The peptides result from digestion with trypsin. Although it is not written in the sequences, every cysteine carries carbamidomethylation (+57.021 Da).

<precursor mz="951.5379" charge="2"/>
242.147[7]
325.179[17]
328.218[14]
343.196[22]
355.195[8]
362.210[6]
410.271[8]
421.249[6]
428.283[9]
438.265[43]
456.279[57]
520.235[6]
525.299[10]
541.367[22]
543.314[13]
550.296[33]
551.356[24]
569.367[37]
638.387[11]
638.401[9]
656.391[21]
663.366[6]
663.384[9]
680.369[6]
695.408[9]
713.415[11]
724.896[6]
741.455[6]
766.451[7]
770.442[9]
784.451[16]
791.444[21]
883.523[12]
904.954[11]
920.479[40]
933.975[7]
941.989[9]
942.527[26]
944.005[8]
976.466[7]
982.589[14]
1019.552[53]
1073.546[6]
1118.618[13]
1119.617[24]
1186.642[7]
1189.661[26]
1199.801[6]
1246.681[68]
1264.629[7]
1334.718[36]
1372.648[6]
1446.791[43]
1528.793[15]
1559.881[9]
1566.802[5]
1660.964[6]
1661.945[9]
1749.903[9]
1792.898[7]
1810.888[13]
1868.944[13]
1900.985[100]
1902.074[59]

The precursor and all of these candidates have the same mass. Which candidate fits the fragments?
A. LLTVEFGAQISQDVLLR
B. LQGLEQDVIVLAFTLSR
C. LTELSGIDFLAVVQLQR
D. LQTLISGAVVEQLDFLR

D fits best. Matched b and y ions per candidate: 1 for A, 1 for B, 0 for C and 19 for D.

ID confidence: confident
Assignments:
550.30	y4
663.38	y5
791.44	y6
920.48	y7
1019.55	y8
1118.62	y9
1189.66	y10
1246.68	y11
1446.79	y13
1559.88	y14
242.15	b2
343.20	b3
456.28	b4
569.37	b5
656.39	b6
713.42	b7
784.45	b8
883.52	b9
982.59	b10
438.27	b4-H2O
551.36	b5-H2O
638.39	b6-H2O
695.41	b7-H2O
766.45	b8-H2O
428.28	a4
541.37	a5
942.53	prec-H2O++
1902.07	prec